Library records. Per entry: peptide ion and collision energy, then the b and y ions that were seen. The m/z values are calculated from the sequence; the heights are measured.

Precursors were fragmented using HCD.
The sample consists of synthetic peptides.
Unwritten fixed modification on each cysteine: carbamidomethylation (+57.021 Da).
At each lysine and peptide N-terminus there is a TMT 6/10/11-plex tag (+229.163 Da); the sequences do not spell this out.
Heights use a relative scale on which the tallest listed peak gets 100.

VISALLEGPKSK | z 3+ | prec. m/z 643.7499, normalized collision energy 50
- 329.239 = 100% b1
- 376.276 = 21% y1
- 442.323 = 40% b2
- 459.313 = 3% y4^2
- 463.308 = 29% y2
- 487.824 = 7% y5^2
- 529.355 = 66% b3
- 552.345 = 2% y6^2
- 600.392 = 65% b4
- 608.887 = 1% y7^2
- 713.476 = 35% b5
- 826.560 = 7% b6
- 917.618 = 5% y4
- 955.603 = 4% b7
- 974.640 = 8% y5
- 1012.624 = 2% b8
- 1103.682 = 3% y6
- 1216.767 = 2% y7

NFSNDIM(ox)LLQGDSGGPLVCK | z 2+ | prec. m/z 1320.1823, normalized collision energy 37
- 344.213 = 30% b1
- 376.276 = 32% y1
- 491.282 = 15% b2
- 536.306 = 57% y2
- 578.314 = 12% b3
- 635.375 = 23% y3
- 692.357 = 10% b4
- 748.459 = 3% y4
- 807.383 = 100% b5
- 845.512 = 21% y5
- 902.533 = 14% y6
- 920.468 = 34% b6
- 959.555 = 15% y7
- 1046.587 = 26% y8
- 1067.503 = 8% b7
- 1161.614 = 8% y9
- 1180.587 = 5% b8
- 1218.635 = 10% y10
- 1346.694 = 7% y11
- 1459.778 = 3% y12

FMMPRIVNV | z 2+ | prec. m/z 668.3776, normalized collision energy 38
- 118.086 = 3% y1
- 232.129 = 23% y2
- 331.198 = 4% y3
- 377.239 = 43% b1
- 446.740 = 60% b5^2
- 503.282 = 9% b6^2
- 508.279 = 45% b2
- 552.817 = 26% b7^2
- 600.383 = 2% y5
- 609.838 = 25% b8^2
- 639.320 = 100% b3
- 697.436 = 26% y6
- 736.372 = 2% b4
- 828.476 = 17% y7
- 959.516 = 39% y8

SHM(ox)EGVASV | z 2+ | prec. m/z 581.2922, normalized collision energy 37
- 118.086 = 4% y1
- 205.118 = 14% y2
- 276.155 = 1% y3
- 317.202 = 2% b1
- 365.673 = 25% b4^2
- 394.184 = 100% b5^2
- 443.718 = 22% b6^2
- 454.261 = 20% b2
- 479.237 = 6% b7^2
- 522.753 = 2% b8^2
- 601.297 = 4% b3
- 730.339 = 2% b4
- 787.361 = 10% b5
- 886.429 = 5% b6

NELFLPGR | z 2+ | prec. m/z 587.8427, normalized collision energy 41
- 175.119 = 58% y1
- 232.140 = 4% y2
- 329.193 = 51% y3
- 344.213 = 26% b1
- 442.277 = 14% y4
- 473.256 = 84% b2
- 586.340 = 100% b3
- 589.346 = 15% y5
- 702.430 = 25% y6
- 733.408 = 88% b4
- 831.472 = 10% y7
- 846.492 = 21% b5

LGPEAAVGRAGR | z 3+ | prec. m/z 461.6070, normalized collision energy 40
- 175.119 = 28% y1
- 230.143 = 2% y4^2
- 232.140 = 7% y2
- 258.654 = 5% y5^2
- 303.178 = 22% y3
- 308.188 = 6% y6^2
- 343.254 = 27% b1
- 343.706 = 8% y7^2
- 379.225 = 42% y8^2
- 400.276 = 100% b2
- 443.746 = 3% y9^2
- 492.273 = 26% y10^2
- 497.328 = 2% b3
- 516.300 = 12% y5
- 520.783 = 75% y11^2
- 540.822 = 4% b9^2
- 615.369 = 14% y6
- 626.371 = 97% b4
- 686.406 = 8% y7
- 697.408 = 61% b5
- 757.443 = 10% y8
- 768.445 = 25% b6
- 886.485 = 4% y9
- 983.538 = 2% y10
- 1040.560 = 6% y11

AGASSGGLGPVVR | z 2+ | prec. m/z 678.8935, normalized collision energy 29
- 175.119 = 81% y1
- 274.187 = 8% y2
- 301.207 = 50% b1
- 358.229 = 22% b2
- 373.256 = 3% y3
- 429.266 = 29% b3
- 470.309 = 11% y4
- 516.298 = 21% b4
- 527.330 = 13% y5
- 603.330 = 17% b5
- 640.414 = 5% y6
- 660.351 = 10% b6
- 697.436 = 7% y7
- 717.373 = 37% b7
- 754.457 = 18% y8
- 830.457 = 62% b8
- 841.489 = 25% y9
- 887.478 = 100% b9
- 928.521 = 38% y10
- 984.531 = 5% b10
- 999.558 = 18% y11
- 1056.580 = 92% y12
- 1083.600 = 52% b11
- 1182.668 = 48% b12

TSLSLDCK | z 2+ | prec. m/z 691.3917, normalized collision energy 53
- 331.218 = 97% b1
- 376.276 = 23% y1
- 418.250 = 100% b2
- 531.334 = 30% b3
- 536.306 = 29% y2
- 618.366 = 19% b4
- 651.333 = 5% y3
- 731.450 = 2% b5
- 764.417 = 1% y4
- 846.477 = 4% b6
- 851.449 = 2% y5

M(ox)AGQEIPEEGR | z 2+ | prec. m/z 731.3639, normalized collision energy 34
- 175.119 = 7% y1
- 232.140 = 13% y2
- 361.183 = 10% y3
- 377.206 = 4% b1
- 448.243 = 2% b2
- 505.264 = 1% b3
- 587.278 = 9% y5
- 700.362 = 100% y6
- 762.365 = 6% b5
- 829.405 = 2% y7
- 875.449 = 6% b6
- 957.464 = 1% y8
- 1014.485 = 4% y9
- 1085.522 = 7% y10
- 1101.545 = 2% b8
- 1230.587 = 1% b9
- 1287.609 = 1% b10

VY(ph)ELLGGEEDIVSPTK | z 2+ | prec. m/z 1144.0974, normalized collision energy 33
- 329.239 = 26% b1
- 376.276 = 37% y1
- 477.323 = 6% y2
- 572.268 = 11% b2
- 574.376 = 97% y3
- 661.408 = 100% y4
- 701.311 = 28% b3
- 760.477 = 31% y5
- 814.395 = 44% b4
- 873.561 = 38% y6
- 927.479 = 54% b5
- 984.500 = 21% b6
- 988.588 = 13% y7
- 1041.522 = 9% b7
- 1117.630 = 12% y8
- 1170.565 = 15% b8
- 1246.673 = 4% y9
- 1299.607 = 9% b9
- 1303.694 = 11% y10
- 1360.716 = 35% y11
- 1414.634 = 32% b10
- 1473.800 = 14% y12
- 1527.718 = 15% b11
- 1586.884 = 6% y13
- 1626.786 = 21% b12
- 1713.819 = 3% b13
- 1715.927 = 3% y14
- 1958.956 = 3% y15

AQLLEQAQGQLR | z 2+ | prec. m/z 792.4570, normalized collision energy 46
- 175.119 = 51% y1
- 288.203 = 8% y2
- 301.207 = 69% b1
- 416.262 = 3% y3
- 429.266 = 100% b2
- 473.283 = 9% y4
- 542.350 = 67% b3
- 601.342 = 4% y5
- 655.434 = 31% b4
- 672.379 = 6% y6
- 784.477 = 23% b5
- 800.437 = 8% y7
- 912.535 = 8% b6
- 929.480 = 4% y8
- 983.572 = 3% b7
- 1042.564 = 4% y9
- 1155.648 = 2% y10

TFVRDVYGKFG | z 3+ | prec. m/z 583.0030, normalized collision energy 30
- 223.108 = 13% y2
- 331.218 = 10% b1
- 367.232 = 37% b4^2
- 400.729 = 13% y5^2
- 424.745 = 100% b5^2
- 474.279 = 20% b6^2
- 478.286 = 16% b2
- 555.811 = 14% b7^2
- 580.366 = 14% y3
- 584.322 = 10% b8^2
- 637.387 = 65% y4
- 708.896 = 18% y10^2
- 800.450 = 46% y5
- 899.519 = 28% y6
- 1014.546 = 14% y7